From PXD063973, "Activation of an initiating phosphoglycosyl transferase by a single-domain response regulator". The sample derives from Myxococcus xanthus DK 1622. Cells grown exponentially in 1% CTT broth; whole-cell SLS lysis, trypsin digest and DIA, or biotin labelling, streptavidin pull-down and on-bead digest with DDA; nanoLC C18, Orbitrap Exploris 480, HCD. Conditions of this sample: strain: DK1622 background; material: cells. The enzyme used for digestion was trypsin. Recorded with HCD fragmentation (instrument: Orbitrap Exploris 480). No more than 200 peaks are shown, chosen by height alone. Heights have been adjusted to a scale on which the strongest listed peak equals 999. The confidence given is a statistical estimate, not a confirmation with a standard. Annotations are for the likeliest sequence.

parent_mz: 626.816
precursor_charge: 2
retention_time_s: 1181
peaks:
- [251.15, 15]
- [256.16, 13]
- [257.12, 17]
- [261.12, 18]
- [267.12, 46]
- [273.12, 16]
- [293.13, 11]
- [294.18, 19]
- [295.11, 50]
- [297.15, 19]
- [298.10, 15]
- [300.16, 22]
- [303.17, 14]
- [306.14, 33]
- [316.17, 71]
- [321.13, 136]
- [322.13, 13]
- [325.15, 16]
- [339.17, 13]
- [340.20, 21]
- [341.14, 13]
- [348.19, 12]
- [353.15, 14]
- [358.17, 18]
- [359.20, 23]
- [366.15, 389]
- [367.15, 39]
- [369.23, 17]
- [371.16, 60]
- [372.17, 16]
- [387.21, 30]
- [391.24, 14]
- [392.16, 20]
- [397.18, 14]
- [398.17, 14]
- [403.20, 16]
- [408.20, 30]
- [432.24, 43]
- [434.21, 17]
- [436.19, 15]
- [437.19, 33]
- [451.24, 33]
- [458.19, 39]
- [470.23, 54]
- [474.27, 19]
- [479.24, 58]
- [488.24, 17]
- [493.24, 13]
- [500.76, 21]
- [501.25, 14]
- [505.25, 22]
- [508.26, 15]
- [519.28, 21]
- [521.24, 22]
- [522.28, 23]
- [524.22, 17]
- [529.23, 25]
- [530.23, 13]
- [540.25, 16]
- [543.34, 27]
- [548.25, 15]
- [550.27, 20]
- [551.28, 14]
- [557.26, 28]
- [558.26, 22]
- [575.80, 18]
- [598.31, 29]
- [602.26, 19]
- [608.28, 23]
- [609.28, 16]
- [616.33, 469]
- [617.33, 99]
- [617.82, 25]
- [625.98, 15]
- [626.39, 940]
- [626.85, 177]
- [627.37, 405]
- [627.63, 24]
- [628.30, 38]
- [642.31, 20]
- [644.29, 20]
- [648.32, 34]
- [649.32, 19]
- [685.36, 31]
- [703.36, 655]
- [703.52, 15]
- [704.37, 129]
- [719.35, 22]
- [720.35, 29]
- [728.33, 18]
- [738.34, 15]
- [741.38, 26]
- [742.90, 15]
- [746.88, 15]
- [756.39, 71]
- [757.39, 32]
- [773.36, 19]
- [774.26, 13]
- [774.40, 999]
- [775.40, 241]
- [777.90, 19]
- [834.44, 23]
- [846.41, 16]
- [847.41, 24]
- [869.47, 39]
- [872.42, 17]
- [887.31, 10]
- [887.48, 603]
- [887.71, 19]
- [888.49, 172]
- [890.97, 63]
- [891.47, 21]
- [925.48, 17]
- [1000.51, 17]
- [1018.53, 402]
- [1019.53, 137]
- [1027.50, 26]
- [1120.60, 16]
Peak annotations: 432.24 [y4]; 519.28 [y5 +S]; 616.33 [y6 +P]; 703.36 [y7 +S]; 774.40 [y8 +A]; 887.48 [y9 +L]; 1018.53 [y10 +M]; 366.15 [b3 +AYM]; 550.27 [b5 +LA]; 300.16 [y6-NH3^2]; 685.36 [y7-H2O]; 756.39 [y8-H2O]; 869.47 [y9-H2O]; 1000.51 [y10-H2O]; 500.76 [y10-H2O^2]; 501.25 [y10-NH3^2]; 522.28 [a5]; 267.12 [int YM-CO]; 295.11 [int YM]; 316.17 [int MLA]; 371.16 [int PSGE]; 403.20 [int MLAS]; 470.23 [int PSGEV]; 367.15 [b3+i]; 617.33 [y6+i]; 704.37 [y7+i]; 757.39 [y8-H2O+i]; 775.40 [y8+i]; 888.49 [y9+i]; 1019.53 [y10+i]
Putative peptide: AYMLASPSGEVK (0.99)
Modifications: none | Elemental formula: C55H89N13O18S | Theoretical neutral mass: 1251.6169 Da | Protein: Lipoprotein (MXAN_6660, Q1CXU6) | Species: Myxococcus xanthus | Precursor neutral mass: 1251.617 Da | Stretches of unproven order: A1-Y2, G9-K12